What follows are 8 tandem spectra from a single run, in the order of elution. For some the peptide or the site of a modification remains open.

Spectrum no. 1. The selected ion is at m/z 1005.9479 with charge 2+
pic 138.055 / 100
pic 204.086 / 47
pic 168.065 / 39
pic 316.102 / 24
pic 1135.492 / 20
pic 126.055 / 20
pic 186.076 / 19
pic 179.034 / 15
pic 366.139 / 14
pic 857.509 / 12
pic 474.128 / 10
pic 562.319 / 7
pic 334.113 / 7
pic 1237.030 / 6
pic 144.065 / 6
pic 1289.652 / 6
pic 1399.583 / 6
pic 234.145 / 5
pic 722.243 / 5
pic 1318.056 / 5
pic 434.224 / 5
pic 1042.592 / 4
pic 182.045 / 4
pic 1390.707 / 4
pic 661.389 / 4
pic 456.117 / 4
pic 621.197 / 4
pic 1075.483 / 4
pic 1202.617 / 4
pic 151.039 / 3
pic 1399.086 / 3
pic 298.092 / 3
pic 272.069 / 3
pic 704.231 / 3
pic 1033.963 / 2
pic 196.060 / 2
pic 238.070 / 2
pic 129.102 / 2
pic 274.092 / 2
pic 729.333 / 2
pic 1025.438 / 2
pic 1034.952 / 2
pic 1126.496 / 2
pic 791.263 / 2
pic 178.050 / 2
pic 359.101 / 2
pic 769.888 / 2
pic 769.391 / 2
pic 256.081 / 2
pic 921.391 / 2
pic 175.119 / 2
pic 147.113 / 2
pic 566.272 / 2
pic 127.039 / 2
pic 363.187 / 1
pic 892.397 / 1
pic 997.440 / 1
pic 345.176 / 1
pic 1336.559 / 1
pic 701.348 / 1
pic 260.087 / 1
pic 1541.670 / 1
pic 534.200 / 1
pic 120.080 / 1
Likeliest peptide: C(+39.99)AGSDFTSC(+57.02)GQPVVKAESK
Reliability: 0.70
Interpreted peaks:
pic 138.055 / 100 "unassigned"
pic 204.086 / 47 "unassigned"
pic 168.065 / 39 "unassigned"
pic 316.102 / 24 "unassigned"
pic 1135.492 / 20 "unassigned"
pic 126.055 / 20 "unassigned"
pic 186.076 / 19 "unassigned"
pic 179.034 / 15 "unassigned"
pic 366.139 / 14 "unassigned"
pic 857.509 / 12 "y8"
pic 474.128 / 10 "b5"
pic 562.319 / 7 "y5"
pic 334.113 / 7 "unassigned"
pic 1237.030 / 6 "unassigned"
pic 144.065 / 6 "unassigned"
pic 1289.652 / 6 "y12"
pic 1399.583 / 6 "unassigned"
pic 234.145 / 5 "y2"
pic 722.243 / 5 "b7"
pic 1318.056 / 5 "unassigned"
pic 434.224 / 5 "y4"
pic 1042.592 / 4 "y10"
pic 182.045 / 4 "unassigned"
pic 1390.707 / 4 "y13"
pic 661.389 / 4 "y6"
pic 456.117 / 4 "b5-18"
pic 621.197 / 4 "b6"
pic 1075.483 / 4 "unassigned"
pic 1202.617 / 4 "y11"
pic 151.039 / 3 "unassigned"
pic 1399.086 / 3 "unassigned"
pic 298.092 / 3 "unassigned"
pic 272.069 / 3 "b3"
pic 704.231 / 3 "b7-18"
pic 1033.963 / 2 "unassigned"
pic 196.060 / 2 "unassigned"
pic 238.070 / 2 "unassigned"
pic 129.102 / 2 "y1-18"
pic 274.092 / 2 "unassigned"
pic 729.333 / 2 "unassigned"
pic 1025.438 / 2 "unassigned"
pic 1034.952 / 2 "unassigned"
pic 1126.496 / 2 "unassigned"
pic 791.263 / 2 "b8-18"
pic 178.050 / 2 "unassigned"
pic 359.101 / 2 "b4"
pic 769.888 / 2 "y14^2+i"
pic 769.391 / 2 "y14^2"
pic 256.081 / 2 "unassigned"
pic 921.391 / 2 "unassigned"
pic 175.119 / 2 "unassigned"
pic 147.113 / 2 "y1"
pic 566.272 / 2 "unassigned"
pic 127.039 / 2 "unassigned"
pic 363.187 / 1 "y3"
pic 892.397 / 1 "unassigned"
pic 997.440 / 1 "precursor-17^2"
pic 345.176 / 1 "y3-18"
pic 1336.559 / 1 "unassigned"
pic 701.348 / 1 "unassigned"
pic 260.087 / 1 "unassigned"
pic 1541.670 / 1 "unassigned"
pic 534.200 / 1 "unassigned"
pic 120.080 / 1 "Imm-F"

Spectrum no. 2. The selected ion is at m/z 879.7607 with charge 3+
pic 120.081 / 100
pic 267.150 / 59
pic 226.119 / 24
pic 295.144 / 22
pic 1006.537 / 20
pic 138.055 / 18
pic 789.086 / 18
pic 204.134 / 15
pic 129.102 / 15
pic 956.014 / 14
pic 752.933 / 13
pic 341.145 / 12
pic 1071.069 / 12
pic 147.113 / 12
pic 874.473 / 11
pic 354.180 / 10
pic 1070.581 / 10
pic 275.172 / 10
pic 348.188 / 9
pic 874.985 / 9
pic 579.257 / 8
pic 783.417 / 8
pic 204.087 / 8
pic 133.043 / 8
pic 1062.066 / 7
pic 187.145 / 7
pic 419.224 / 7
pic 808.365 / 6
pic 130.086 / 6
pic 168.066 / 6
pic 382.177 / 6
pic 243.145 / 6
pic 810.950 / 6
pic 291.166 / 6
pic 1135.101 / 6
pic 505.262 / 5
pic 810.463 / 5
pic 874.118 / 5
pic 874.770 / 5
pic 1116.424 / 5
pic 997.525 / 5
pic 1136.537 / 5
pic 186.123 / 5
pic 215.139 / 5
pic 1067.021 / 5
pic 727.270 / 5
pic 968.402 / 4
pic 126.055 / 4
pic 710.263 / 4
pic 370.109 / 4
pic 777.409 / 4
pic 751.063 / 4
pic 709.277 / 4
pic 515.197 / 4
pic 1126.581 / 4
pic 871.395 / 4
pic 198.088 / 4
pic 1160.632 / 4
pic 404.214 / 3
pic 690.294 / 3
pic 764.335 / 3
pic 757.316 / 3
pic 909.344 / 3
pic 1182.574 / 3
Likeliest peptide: none found

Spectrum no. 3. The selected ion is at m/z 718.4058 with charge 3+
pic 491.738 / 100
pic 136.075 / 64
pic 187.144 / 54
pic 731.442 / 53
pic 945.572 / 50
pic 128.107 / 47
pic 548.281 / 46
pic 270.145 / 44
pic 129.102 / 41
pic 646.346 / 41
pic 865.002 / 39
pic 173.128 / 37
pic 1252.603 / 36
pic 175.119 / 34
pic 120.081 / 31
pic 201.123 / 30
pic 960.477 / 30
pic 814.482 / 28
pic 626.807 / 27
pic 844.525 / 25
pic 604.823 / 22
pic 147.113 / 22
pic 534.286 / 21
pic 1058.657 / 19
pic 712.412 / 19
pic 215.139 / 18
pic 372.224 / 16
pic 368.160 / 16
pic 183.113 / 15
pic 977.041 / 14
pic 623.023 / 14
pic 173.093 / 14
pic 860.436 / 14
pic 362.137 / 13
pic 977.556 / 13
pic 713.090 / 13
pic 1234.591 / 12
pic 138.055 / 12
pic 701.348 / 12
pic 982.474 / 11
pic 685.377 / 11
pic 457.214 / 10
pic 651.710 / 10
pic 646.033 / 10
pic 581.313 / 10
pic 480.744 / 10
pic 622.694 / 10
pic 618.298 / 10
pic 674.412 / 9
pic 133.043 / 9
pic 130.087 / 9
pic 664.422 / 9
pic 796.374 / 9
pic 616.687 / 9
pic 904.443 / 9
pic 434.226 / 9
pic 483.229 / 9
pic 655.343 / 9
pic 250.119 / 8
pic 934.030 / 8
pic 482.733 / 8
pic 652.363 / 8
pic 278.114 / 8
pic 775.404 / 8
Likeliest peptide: RVTSHTGQDLLTIGSVTVIR
Reliability: 0.90
Modified residues: none; Molecular formula: C92H161N29O30; Theoretical neutral mass: 2152.1964 Da; Precursor mass error: -0.4 ppm; From protein: Inter-alpha-trypsin inhibitor heavy chain 3b, tandem duplicate 1 (LOC127372346, A0A8P4KPX1)
Interpreted peaks:
pic 491.738 / 100 "b9^2"
pic 136.075 / 64 "unassigned"
pic 187.144 / 54 "unassigned"
pic 731.442 / 53 "y7"
pic 945.572 / 50 "y9"
pic 128.107 / 47 "unassigned"
pic 548.281 / 46 "b10^2"
pic 270.145 / 44 "unassigned"
pic 129.102 / 41 "unassigned"
pic 646.346 / 41 "b12-18^2"
pic 865.002 / 39 "unassigned"
pic 173.128 / 37 "unassigned"
pic 1252.603 / 36 "unassigned"
pic 175.119 / 34 "y1"
pic 120.081 / 31 "b2-17^2"
pic 201.123 / 30 "unassigned"
pic 960.477 / 30 "unassigned"
pic 814.482 / 28 "unassigned"
pic 626.807 / 27 "unassigned"
pic 844.525 / 25 "y8"
pic 604.823 / 22 "b11^2"
pic 147.113 / 22 "unassigned"
pic 534.286 / 21 "unassigned"
pic 1058.657 / 19 "y10"
pic 712.412 / 19 "unassigned"
pic 215.139 / 18 "unassigned"
pic 372.224 / 16 "unassigned"
pic 368.160 / 16 "unassigned"
pic 183.113 / 15 "unassigned"
pic 977.041 / 14 "unassigned"
pic 623.023 / 14 "unassigned"
pic 173.093 / 14 "unassigned"
pic 860.436 / 14 "unassigned"
pic 362.137 / 13 "unassigned"
pic 977.556 / 13 "unassigned"
pic 713.090 / 13 "unassigned"
pic 1234.591 / 12 "unassigned"
pic 138.055 / 12 "unassigned"
pic 701.348 / 12 "unassigned"
pic 982.474 / 11 "b9"
pic 685.377 / 11 "unassigned"
pic 457.214 / 10 "unassigned"
pic 651.710 / 10 "unassigned"
pic 646.033 / 10 "unassigned"
pic 581.313 / 10 "b5"
pic 480.744 / 10 "unassigned"
pic 622.694 / 10 "unassigned"
pic 618.298 / 10 "unassigned"
pic 674.412 / 9 "unassigned"
pic 133.043 / 9 "unassigned"
pic 130.087 / 9 "unassigned"
pic 664.422 / 9 "unassigned"
pic 796.374 / 9 "unassigned"
pic 616.687 / 9 "unassigned"
pic 904.443 / 9 "unassigned"
pic 434.226 / 9 "b8^2"
pic 483.229 / 9 "b9-17^2"
pic 655.343 / 9 "b12^2"
pic 250.119 / 8 "unassigned"
pic 934.030 / 8 "unassigned"
pic 482.733 / 8 "b9-18^2"
pic 652.363 / 8 "unassigned"
pic 278.114 / 8 "unassigned"
pic 775.404 / 8 "b15-17^2"

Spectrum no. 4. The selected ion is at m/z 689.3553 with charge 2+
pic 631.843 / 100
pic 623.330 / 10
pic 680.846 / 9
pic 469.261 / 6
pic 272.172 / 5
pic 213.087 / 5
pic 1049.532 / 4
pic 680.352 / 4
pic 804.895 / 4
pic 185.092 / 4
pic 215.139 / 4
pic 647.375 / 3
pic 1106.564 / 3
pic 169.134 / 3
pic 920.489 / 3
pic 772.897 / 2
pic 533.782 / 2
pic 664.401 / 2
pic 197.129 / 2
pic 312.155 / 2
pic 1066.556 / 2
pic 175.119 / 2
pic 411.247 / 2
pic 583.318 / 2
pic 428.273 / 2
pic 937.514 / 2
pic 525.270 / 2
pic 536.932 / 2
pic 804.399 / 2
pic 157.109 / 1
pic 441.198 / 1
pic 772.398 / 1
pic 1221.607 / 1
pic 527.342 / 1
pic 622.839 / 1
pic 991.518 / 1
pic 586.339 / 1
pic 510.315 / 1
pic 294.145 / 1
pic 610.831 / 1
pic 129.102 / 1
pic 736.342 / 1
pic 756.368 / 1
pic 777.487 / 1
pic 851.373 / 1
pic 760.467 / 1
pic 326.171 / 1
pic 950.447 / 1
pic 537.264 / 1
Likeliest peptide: DPVEC(+57.02)LHVRPR
Reliability: 0.99
Modified residues: carbamidomethylation on C5; Molecular formula: C58H96N20O17S; Theoretical neutral mass: 1376.6983 Da; Precursor mass error: -1.6 ppm; From protein: Alpha-2-macroglobulin (LOC127362165, A0A8P4G730)
Interpreted peaks:
pic 631.843 / 100 "y10^2"
pic 623.330 / 10 "y10-17^2"
pic 680.846 / 9 "precursor-17^2"
pic 469.261 / 6 "y7^2"
pic 272.172 / 5 "y2"
pic 213.087 / 5 "b2"
pic 1049.532 / 4 "y8-17"
pic 680.352 / 4 "precursor-18^2"
pic 804.895 / 4 "unassigned"
pic 185.092 / 4 "a2"
pic 215.139 / 4 "unassigned"
pic 647.375 / 3 "y5-17"
pic 1106.564 / 3 "unassigned"
pic 169.134 / 3 "internal-PV-28"
pic 920.489 / 3 "y7-17"
pic 772.897 / 2 "unassigned"
pic 533.782 / 2 "y8^2"
pic 664.401 / 2 "y5"
pic 197.129 / 2 "internal-PV"
pic 312.155 / 2 "b3"
pic 1066.556 / 2 "y8"
pic 175.119 / 2 "y1"
pic 411.247 / 2 "y3-17"
pic 583.318 / 2 "y9^2"
pic 428.273 / 2 "y3"
pic 937.514 / 2 "y7"
pic 525.270 / 2 "y8-17^2"
pic 536.932 / 2 "unassigned"
pic 804.399 / 2 "unassigned"
pic 157.109 / 1 "y1-18"
pic 441.198 / 1 "b4"
pic 772.398 / 1 "unassigned"
pic 1221.607 / 1 "unassigned"
pic 527.342 / 1 "y4"
pic 622.839 / 1 "y10-18^2"
pic 991.518 / 1 "unassigned"
pic 586.339 / 1 "unassigned"
pic 510.315 / 1 "y4-17"
pic 294.145 / 1 "b3-18"
pic 610.831 / 1 "unassigned"
pic 129.102 / 1 "unassigned"
pic 736.342 / 1 "internal-PVEC(+57.02)LH"
pic 756.368 / 1 "unassigned"
pic 777.487 / 1 "y6"
pic 851.373 / 1 "b7"
pic 760.467 / 1 "unassigned"
pic 326.171 / 1 "internal-PVE"
pic 950.447 / 1 "b8"
pic 537.264 / 1 "unassigned"

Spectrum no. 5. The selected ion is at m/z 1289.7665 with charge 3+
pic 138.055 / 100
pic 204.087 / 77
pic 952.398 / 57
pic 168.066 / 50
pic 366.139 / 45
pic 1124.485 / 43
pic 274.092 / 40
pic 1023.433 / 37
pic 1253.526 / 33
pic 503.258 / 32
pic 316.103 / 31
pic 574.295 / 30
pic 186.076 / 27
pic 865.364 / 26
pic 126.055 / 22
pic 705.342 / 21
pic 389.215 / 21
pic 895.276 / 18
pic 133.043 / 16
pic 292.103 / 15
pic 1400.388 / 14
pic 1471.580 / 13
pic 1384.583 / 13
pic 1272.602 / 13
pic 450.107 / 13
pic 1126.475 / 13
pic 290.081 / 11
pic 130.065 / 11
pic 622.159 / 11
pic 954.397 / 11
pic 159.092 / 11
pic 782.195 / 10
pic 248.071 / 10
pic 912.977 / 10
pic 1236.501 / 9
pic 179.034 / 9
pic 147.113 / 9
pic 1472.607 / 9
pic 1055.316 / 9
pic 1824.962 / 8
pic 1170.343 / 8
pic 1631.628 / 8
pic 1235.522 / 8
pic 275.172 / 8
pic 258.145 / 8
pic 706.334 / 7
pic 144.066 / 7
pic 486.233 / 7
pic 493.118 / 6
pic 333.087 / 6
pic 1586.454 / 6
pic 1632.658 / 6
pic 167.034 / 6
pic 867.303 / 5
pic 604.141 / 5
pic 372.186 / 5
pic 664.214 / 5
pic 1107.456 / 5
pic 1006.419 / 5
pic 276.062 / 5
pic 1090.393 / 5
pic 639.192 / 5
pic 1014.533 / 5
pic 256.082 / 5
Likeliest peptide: C(+57.02)EC(+57.02)GDC(+57.02)LC(+57.02)DDDWTGEDC(+57.02)SC(+57.02)SMETASC(+57.02)MANNQK via the M+1 peak
Reliability: 0.99
Modified residues: carbamidomethylation on C1, carbamidomethylation on C3, carbamidomethylation on C6, carbamidomethylation on C8, carbamidomethylation on C17, carbamidomethylation on C19 and carbamidomethylation on C26; Molecular formula: C143H220N44O64S9; Theoretical neutral mass: 3865.2799 Da; From protein: Integrin beta subunit tail domain-containing protein (LOC127367762, A0A8C4GLZ1)
Interpreted peaks:
pic 138.055 / 100 "unassigned"
pic 204.087 / 77 "unassigned"
pic 952.398 / 57 "y8"
pic 168.066 / 50 "unassigned"
pic 366.139 / 45 "unassigned"
pic 1124.485 / 43 "y10"
pic 274.092 / 40 "unassigned"
pic 1023.433 / 37 "y9"
pic 1253.526 / 33 "y11"
pic 503.258 / 32 "y4"
pic 316.103 / 31 "unassigned"
pic 574.295 / 30 "y5"
pic 186.076 / 27 "unassigned"
pic 865.364 / 26 "y7"
pic 126.055 / 22 "unassigned"
pic 705.342 / 21 "y6"
pic 389.215 / 21 "y3"
pic 895.276 / 18 "b7"
pic 133.043 / 16 "a1"
pic 292.103 / 15 "unassigned"
pic 1400.388 / 14 "b11"
pic 1471.580 / 13 "y13"
pic 1384.583 / 13 "y12"
pic 1272.602 / 13 "unassigned"
pic 450.107 / 13 "b3"
pic 1126.475 / 13 "unassigned"
pic 290.081 / 11 "b2"
pic 130.065 / 11 "unassigned"
pic 622.159 / 11 "b5"
pic 954.397 / 11 "unassigned"
pic 159.092 / 11 "Imm-W"
pic 782.195 / 10 "b6"
pic 248.071 / 10 "internal-C(+57.02)S"
pic 912.977 / 10 "unassigned"
pic 1236.501 / 9 "y11-17"
pic 179.034 / 9 "unassigned"
pic 147.113 / 9 "y1"
pic 1472.607 / 9 "unassigned"
pic 1055.316 / 9 "b8"
pic 1824.962 / 8 "unassigned"
pic 1170.343 / 8 "b9"
pic 1631.628 / 8 "y14"
pic 1235.522 / 8 "y11-18"
pic 275.172 / 8 "y2"
pic 258.145 / 8 "y2-17"
pic 706.334 / 7 "unassigned"
pic 144.066 / 7 "unassigned"
pic 486.233 / 7 "y4-17"
pic 493.118 / 6 "internal-C(+57.02)GDC(+57.02)"
pic 333.087 / 6 "internal-C(+57.02)GD"
pic 1586.454 / 6 "b12"
pic 1632.658 / 6 "unassigned"
pic 167.034 / 6 "unassigned"
pic 867.303 / 5 "unassigned"
pic 604.141 / 5 "b5-18"
pic 372.186 / 5 "y3-17"
pic 664.214 / 5 "unassigned"
pic 1107.456 / 5 "y10-17"
pic 1006.419 / 5 "y9-17"
pic 276.062 / 5 "unassigned"
pic 1090.393 / 5 "y19^2"
pic 639.192 / 5 "unassigned"
pic 1014.533 / 5 "unassigned"
pic 256.082 / 5 "unassigned"

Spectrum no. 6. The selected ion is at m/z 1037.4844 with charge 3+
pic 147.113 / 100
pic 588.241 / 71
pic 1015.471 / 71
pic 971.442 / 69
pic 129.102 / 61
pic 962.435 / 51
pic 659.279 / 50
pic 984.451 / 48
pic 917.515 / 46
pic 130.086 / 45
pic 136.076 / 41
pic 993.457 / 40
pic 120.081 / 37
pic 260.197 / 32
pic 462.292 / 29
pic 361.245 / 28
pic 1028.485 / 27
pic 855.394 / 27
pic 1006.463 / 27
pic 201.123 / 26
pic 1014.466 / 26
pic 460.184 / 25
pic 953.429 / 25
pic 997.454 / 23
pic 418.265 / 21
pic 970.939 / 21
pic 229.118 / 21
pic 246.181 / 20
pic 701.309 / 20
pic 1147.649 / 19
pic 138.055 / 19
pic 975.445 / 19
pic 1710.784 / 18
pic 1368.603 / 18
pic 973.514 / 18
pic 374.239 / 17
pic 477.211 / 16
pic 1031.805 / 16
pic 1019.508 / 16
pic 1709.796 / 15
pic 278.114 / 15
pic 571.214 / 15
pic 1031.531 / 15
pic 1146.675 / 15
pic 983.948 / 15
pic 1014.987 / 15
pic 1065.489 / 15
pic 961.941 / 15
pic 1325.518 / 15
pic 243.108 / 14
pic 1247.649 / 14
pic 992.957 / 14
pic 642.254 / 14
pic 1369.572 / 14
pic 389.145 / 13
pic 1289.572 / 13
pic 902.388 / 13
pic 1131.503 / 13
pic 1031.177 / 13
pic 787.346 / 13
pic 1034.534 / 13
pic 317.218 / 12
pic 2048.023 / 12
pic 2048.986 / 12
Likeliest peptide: LAFEDVDATELYPC(+57.02)VMFYSSN(+0.98)PGEKVK
Reliability: 0.35
Interpreted peaks:
pic 147.113 / 100 "y1"
pic 588.241 / 71 "unassigned"
pic 1015.471 / 71 "unassigned"
pic 971.442 / 69 "unassigned"
pic 129.102 / 61 "y1-18"
pic 962.435 / 51 "b9"
pic 659.279 / 50 "unassigned"
pic 984.451 / 48 "unassigned"
pic 917.515 / 46 "unassigned"
pic 130.086 / 45 "y1-17"
pic 136.076 / 41 "Imm-Y"
pic 993.457 / 40 "unassigned"
pic 120.081 / 37 "Imm-F"
pic 260.197 / 32 "unassigned"
pic 462.292 / 29 "unassigned"
pic 361.245 / 28 "unassigned"
pic 1028.485 / 27 "unassigned"
pic 855.394 / 27 "unassigned"
pic 1006.463 / 27 "unassigned"
pic 201.123 / 26 "unassigned"
pic 1014.466 / 26 "unassigned"
pic 460.184 / 25 "unassigned"
pic 953.429 / 25 "unassigned"
pic 997.454 / 23 "unassigned"
pic 418.265 / 21 "unassigned"
pic 970.939 / 21 "unassigned"
pic 229.118 / 21 "unassigned"
pic 246.181 / 20 "y2"
pic 701.309 / 20 "unassigned"
pic 1147.649 / 19 "unassigned"
pic 138.055 / 19 "unassigned"
pic 975.445 / 19 "unassigned"
pic 1710.784 / 18 "unassigned"
pic 1368.603 / 18 "unassigned"
pic 973.514 / 18 "unassigned"
pic 374.239 / 17 "unassigned"
pic 477.211 / 16 "unassigned"
pic 1031.805 / 16 "precursor-17^3"
pic 1019.508 / 16 "unassigned"
pic 1709.796 / 15 "unassigned"
pic 278.114 / 15 "unassigned"
pic 571.214 / 15 "unassigned"
pic 1031.531 / 15 "unassigned"
pic 1146.675 / 15 "unassigned"
pic 983.948 / 15 "unassigned"
pic 1014.987 / 15 "unassigned"
pic 1065.489 / 15 "unassigned"
pic 961.941 / 15 "unassigned"
pic 1325.518 / 15 "unassigned"
pic 243.108 / 14 "unassigned"
pic 1247.649 / 14 "unassigned"
pic 992.957 / 14 "unassigned"
pic 642.254 / 14 "unassigned"
pic 1369.572 / 14 "unassigned"
pic 389.145 / 13 "unassigned"
pic 1289.572 / 13 "unassigned"
pic 902.388 / 13 "unassigned"
pic 1131.503 / 13 "unassigned"
pic 1031.177 / 13 "unassigned"
pic 787.346 / 13 "unassigned"
pic 1034.534 / 13 "unassigned"
pic 317.218 / 12 "unassigned"
pic 2048.023 / 12 "unassigned"
pic 2048.986 / 12 "unassigned"

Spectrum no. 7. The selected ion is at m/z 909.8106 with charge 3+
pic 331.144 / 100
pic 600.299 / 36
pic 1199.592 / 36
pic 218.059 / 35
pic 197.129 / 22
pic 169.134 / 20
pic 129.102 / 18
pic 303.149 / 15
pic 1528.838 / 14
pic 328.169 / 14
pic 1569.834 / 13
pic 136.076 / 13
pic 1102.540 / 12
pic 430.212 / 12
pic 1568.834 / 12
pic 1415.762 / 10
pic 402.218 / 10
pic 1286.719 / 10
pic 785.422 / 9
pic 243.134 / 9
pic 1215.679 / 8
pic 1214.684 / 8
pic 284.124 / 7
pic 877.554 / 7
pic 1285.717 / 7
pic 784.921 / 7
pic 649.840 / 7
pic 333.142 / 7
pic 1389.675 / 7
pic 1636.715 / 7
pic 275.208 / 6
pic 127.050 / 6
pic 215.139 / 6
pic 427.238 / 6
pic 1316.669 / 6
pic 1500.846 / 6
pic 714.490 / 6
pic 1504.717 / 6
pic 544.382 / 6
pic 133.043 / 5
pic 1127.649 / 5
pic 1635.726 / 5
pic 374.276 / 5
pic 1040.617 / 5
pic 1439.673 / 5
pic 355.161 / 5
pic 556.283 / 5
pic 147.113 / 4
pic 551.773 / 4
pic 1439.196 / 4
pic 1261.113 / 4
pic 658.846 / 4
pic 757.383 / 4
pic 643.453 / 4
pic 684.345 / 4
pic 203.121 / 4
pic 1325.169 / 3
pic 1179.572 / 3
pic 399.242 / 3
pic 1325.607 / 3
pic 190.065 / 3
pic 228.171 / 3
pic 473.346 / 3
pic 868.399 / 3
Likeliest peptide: LEVGSDVRPTLM(+15.99)VLPPSSEELQQGK via the M+2 peak
Reliability: 0.60
Interpreted peaks:
pic 331.144 / 100 "unassigned"
pic 600.299 / 36 "y11^2"
pic 1199.592 / 36 "y11"
pic 218.059 / 35 "unassigned"
pic 197.129 / 22 "unassigned"
pic 169.134 / 20 "unassigned"
pic 129.102 / 18 "y1-18"
pic 303.149 / 15 "unassigned"
pic 1528.838 / 14 "unassigned"
pic 328.169 / 14 "unassigned"
pic 1569.834 / 13 "unassigned"
pic 136.076 / 13 "unassigned"
pic 1102.540 / 12 "y10"
pic 430.212 / 12 "unassigned"
pic 1568.834 / 12 "unassigned"
pic 1415.762 / 10 "unassigned"
pic 402.218 / 10 "unassigned"
pic 1286.719 / 10 "unassigned"
pic 785.422 / 9 "unassigned"
pic 243.134 / 9 "b2"
pic 1215.679 / 8 "unassigned"
pic 1214.684 / 8 "unassigned"
pic 284.124 / 7 "unassigned"
pic 877.554 / 7 "unassigned"
pic 1285.717 / 7 "unassigned"
pic 784.921 / 7 "unassigned"
pic 649.840 / 7 "unassigned"
pic 333.142 / 7 "unassigned"
pic 1389.675 / 7 "unassigned"
pic 1636.715 / 7 "unassigned"
pic 275.208 / 6 "unassigned"
pic 127.050 / 6 "unassigned"
pic 215.139 / 6 "a2"
pic 427.238 / 6 "unassigned"
pic 1316.669 / 6 "unassigned"
pic 1500.846 / 6 "unassigned"
pic 714.490 / 6 "unassigned"
pic 1504.717 / 6 "unassigned"
pic 544.382 / 6 "unassigned"
pic 133.043 / 5 "unassigned"
pic 1127.649 / 5 "unassigned"
pic 1635.726 / 5 "unassigned"
pic 374.276 / 5 "unassigned"
pic 1040.617 / 5 "unassigned"
pic 1439.673 / 5 "unassigned"
pic 355.161 / 5 "unassigned"
pic 556.283 / 5 "unassigned"
pic 147.113 / 4 "y1"
pic 551.773 / 4 "y10^2"
pic 1439.196 / 4 "unassigned"
pic 1261.113 / 4 "unassigned"
pic 658.846 / 4 "unassigned"
pic 757.383 / 4 "unassigned"
pic 643.453 / 4 "unassigned"
pic 684.345 / 4 "unassigned"
pic 203.121 / 4 "unassigned"
pic 1325.169 / 3 "unassigned"
pic 1179.572 / 3 "unassigned"
pic 399.242 / 3 "unassigned"
pic 1325.607 / 3 "unassigned"
pic 190.065 / 3 "unassigned"
pic 228.171 / 3 "unassigned"
pic 473.346 / 3 "unassigned"
pic 868.399 / 3 "unassigned"

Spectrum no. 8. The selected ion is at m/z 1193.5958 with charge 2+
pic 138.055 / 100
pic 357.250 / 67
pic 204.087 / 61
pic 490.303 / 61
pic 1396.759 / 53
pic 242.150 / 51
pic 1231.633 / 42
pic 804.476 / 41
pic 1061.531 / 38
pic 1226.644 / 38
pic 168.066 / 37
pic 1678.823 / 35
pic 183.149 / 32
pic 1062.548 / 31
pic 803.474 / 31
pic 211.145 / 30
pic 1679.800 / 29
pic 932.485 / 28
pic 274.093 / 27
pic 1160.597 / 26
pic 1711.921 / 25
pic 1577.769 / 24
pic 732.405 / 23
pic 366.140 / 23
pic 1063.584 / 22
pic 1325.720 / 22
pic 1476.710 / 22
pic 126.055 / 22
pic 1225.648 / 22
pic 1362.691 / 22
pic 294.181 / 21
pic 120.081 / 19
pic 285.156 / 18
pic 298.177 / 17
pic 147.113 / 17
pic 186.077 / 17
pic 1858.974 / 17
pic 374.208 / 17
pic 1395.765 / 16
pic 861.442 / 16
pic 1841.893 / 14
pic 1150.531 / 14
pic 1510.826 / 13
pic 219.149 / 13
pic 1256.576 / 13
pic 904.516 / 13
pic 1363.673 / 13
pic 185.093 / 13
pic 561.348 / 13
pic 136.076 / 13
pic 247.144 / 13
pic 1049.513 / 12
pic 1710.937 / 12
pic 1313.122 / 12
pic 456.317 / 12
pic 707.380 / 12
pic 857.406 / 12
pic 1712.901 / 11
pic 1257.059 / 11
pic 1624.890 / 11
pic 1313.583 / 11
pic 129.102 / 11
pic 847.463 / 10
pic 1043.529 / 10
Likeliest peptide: FVSPLYTTNMAVEAEGNAPVFK via the M+1 peak
Reliability: 0.99
Modified residues: none; Molecular formula: C109H165N25O33S; Theoretical neutral mass: 2384.1722 Da; From protein: Vitellogenin domain-containing protein (apobb.1, A0A8C4GX89)
Interpreted peaks:
pic 138.055 / 100 "unassigned"
pic 357.250 / 67 "unassigned"
pic 204.087 / 61 "unassigned"
pic 490.303 / 61 "y4"
pic 1396.759 / 53 "unassigned"
pic 242.150 / 51 "unassigned"
pic 1231.633 / 42 "y12"
pic 804.476 / 41 "unassigned"
pic 1061.531 / 38 "y10"
pic 1226.644 / 38 "unassigned"
pic 168.066 / 37 "unassigned"
pic 1678.823 / 35 "y16"
pic 183.149 / 32 "unassigned"
pic 1062.548 / 31 "unassigned"
pic 803.474 / 31 "unassigned"
pic 211.145 / 30 "unassigned"
pic 1679.800 / 29 "unassigned"
pic 932.485 / 28 "y9"
pic 274.093 / 27 "unassigned"
pic 1160.597 / 26 "y11"
pic 1711.921 / 25 "unassigned"
pic 1577.769 / 24 "y15"
pic 732.405 / 23 "y7"
pic 366.140 / 23 "unassigned"
pic 1063.584 / 22 "unassigned"
pic 1325.720 / 22 "unassigned"
pic 1476.710 / 22 "y14"
pic 126.055 / 22 "unassigned"
pic 1225.648 / 22 "unassigned"
pic 1362.691 / 22 "y13"
pic 294.181 / 21 "y2"
pic 120.081 / 19 "Imm-F"
pic 285.156 / 18 "unassigned"
pic 298.177 / 17 "internal-SPL"
pic 147.113 / 17 "y1"
pic 186.077 / 17 "unassigned"
pic 1858.974 / 17 "unassigned"
pic 374.208 / 17 "internal-PLY"
pic 1395.765 / 16 "unassigned"
pic 861.442 / 16 "y8"
pic 1841.893 / 14 "y17"
pic 1150.531 / 14 "unassigned"
pic 1510.826 / 13 "unassigned"
pic 219.149 / 13 "a2"
pic 1256.576 / 13 "unassigned"
pic 904.516 / 13 "unassigned"
pic 1363.673 / 13 "unassigned"
pic 185.093 / 13 "unassigned"
pic 561.348 / 13 "y5"
pic 136.076 / 13 "Imm-Y"
pic 247.144 / 13 "b2"
pic 1049.513 / 12 "unassigned"
pic 1710.937 / 12 "unassigned"
pic 1313.122 / 12 "unassigned"
pic 456.317 / 12 "unassigned"
pic 707.380 / 12 "b6"
pic 857.406 / 12 "unassigned"
pic 1712.901 / 11 "unassigned"
pic 1257.059 / 11 "unassigned"
pic 1624.890 / 11 "unassigned"
pic 1313.583 / 11 "unassigned"
pic 129.102 / 11 "y1-18"
pic 847.463 / 10 "unassigned"
pic 1043.529 / 10 "y10-18"

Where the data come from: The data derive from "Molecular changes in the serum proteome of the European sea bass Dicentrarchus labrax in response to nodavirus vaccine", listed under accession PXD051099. Sample origin: Dicentrarchus labrax. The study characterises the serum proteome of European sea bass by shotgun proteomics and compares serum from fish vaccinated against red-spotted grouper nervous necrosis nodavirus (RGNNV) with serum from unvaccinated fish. Experimental condition: material: blood serum. The proteins underwent trypsin digestion. The instrument in this experiment was Orbitrap Exploris 480.